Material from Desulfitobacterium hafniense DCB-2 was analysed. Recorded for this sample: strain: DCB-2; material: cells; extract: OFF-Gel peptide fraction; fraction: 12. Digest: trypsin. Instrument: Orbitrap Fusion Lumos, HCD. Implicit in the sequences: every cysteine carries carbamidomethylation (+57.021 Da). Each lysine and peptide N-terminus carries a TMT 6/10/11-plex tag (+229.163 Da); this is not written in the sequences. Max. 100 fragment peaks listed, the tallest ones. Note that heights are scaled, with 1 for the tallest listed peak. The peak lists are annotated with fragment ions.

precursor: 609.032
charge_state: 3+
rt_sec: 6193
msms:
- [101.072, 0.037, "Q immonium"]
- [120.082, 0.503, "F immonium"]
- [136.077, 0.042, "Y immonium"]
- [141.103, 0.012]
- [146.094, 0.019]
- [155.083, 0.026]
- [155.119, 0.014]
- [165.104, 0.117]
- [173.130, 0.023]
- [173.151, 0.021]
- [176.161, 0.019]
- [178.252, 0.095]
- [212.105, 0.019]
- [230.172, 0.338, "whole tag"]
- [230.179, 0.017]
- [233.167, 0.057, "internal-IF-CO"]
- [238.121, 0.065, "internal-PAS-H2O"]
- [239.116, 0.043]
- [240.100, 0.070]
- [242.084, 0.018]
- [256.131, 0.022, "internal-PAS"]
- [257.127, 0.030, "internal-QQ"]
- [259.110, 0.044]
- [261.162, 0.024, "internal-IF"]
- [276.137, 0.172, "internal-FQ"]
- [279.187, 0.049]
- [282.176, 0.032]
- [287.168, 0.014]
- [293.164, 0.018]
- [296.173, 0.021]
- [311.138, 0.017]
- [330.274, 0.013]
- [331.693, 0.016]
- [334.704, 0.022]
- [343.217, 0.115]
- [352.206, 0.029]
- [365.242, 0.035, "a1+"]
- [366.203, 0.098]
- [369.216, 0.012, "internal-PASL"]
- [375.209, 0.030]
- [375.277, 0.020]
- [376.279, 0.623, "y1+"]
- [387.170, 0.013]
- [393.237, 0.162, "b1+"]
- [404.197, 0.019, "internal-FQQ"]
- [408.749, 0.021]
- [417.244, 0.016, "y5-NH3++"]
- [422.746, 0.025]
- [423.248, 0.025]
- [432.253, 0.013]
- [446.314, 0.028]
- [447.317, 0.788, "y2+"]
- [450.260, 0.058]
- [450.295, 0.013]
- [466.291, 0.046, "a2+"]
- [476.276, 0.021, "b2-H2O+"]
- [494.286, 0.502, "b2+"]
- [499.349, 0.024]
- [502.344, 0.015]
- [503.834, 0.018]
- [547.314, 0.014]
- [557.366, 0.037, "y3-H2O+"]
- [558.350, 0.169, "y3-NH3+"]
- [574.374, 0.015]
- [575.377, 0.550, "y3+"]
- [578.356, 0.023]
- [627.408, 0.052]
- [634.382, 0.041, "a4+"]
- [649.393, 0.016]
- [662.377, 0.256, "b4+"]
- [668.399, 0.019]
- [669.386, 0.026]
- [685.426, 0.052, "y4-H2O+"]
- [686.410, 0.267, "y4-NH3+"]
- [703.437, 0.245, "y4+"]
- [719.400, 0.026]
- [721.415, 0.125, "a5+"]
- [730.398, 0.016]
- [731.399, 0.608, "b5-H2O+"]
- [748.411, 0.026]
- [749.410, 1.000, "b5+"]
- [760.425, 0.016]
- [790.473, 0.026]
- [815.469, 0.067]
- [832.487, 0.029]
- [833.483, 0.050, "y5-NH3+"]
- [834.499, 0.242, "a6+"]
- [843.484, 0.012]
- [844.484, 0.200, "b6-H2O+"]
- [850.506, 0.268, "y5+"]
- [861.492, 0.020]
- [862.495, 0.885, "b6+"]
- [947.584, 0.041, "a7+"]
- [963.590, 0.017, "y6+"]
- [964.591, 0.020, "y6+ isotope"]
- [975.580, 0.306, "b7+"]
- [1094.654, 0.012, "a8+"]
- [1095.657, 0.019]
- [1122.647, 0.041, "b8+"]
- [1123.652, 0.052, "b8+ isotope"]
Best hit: YTPASLIFQQAK, very high
Theoretical neutral mass: 1824.0551 Da | Intensity explained: 84% | Bonds covered: 10 of 11 | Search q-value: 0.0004 | From protein: Extracellular ligand-binding receptor (Dhaf_4926, B8G0I4) | Residues: 245-256 | Protein's organism: Desulfitobacterium hafniense